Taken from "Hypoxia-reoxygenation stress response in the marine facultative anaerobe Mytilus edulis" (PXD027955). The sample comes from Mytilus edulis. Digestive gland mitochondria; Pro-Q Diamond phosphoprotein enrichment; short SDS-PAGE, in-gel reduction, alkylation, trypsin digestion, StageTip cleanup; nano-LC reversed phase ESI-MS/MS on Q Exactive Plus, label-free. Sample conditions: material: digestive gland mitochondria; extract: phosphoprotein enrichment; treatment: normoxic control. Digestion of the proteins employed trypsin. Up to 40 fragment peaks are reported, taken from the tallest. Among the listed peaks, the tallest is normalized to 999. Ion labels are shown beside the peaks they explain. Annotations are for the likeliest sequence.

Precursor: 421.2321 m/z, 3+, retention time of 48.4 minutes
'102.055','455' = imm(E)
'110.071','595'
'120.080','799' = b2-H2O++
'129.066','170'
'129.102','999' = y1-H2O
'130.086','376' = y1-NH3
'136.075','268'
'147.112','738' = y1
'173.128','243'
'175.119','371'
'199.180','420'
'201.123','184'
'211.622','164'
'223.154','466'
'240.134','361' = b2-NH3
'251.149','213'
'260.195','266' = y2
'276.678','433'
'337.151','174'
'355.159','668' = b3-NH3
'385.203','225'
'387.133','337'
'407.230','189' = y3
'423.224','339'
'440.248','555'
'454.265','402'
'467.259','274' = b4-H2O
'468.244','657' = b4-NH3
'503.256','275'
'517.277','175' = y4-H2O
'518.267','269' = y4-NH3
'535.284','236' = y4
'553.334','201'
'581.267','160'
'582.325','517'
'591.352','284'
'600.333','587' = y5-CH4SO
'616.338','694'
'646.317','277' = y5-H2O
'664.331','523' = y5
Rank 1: QKDLLEQM[+15.9949]LK (0.99)
Modifications: oxidation on M8; Formula: C54H96N14O18S; Backbone bonds with an ion: 5 of 9; From protein: TraB domain-containing protein (MEDL_27325, A0A8S3RWN0); Stretches of unproven order: Q1-L5